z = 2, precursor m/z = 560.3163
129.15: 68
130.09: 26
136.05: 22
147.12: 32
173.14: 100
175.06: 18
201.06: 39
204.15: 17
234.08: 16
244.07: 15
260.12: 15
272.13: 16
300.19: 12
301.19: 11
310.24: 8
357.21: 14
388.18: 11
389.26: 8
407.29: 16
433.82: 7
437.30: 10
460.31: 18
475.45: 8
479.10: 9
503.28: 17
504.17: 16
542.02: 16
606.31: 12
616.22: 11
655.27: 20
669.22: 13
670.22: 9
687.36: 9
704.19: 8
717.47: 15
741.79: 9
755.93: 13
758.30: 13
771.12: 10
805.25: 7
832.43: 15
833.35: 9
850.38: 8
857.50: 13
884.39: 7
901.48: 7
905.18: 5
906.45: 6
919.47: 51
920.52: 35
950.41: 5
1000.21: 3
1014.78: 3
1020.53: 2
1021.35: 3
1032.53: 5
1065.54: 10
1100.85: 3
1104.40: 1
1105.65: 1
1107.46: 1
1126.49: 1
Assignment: SLSDTIDKLK
Chance of being right: 99%
Modified residues: none | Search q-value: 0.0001 | Observed mass: 1118.618 Da | Order not fixed by the main ion series: K8-L9
Fragment annotation:
y1 +K: 147.12
y3 +KL: 388.18
y4 +D: 503.28
y5 +I: 616.22
y6 +T: 717.47
y7 +D: 832.43
y8 +S: 919.47
y8++: 460.31
y9 +L: 1032.53
b2 +SL: 201.06
y1-H2O: 129.15
y8-H2O: 901.48
a2: 173.14
y2 or a3: 260.12
y7 13C: 833.35
y8 13C: 920.52

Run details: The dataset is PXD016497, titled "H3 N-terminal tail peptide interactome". The biological source of the sample is Xenopus laevis. Experimental condition: material: egg extract; extract: biotinylated H3.3 N-terminal tail peptide pull-down, streptavidin beads. Enzyme: trypsin. Instrument and fragmentation method: Orbitrap Fusion, HCD. Fragment tolerance: 0.5 m/z.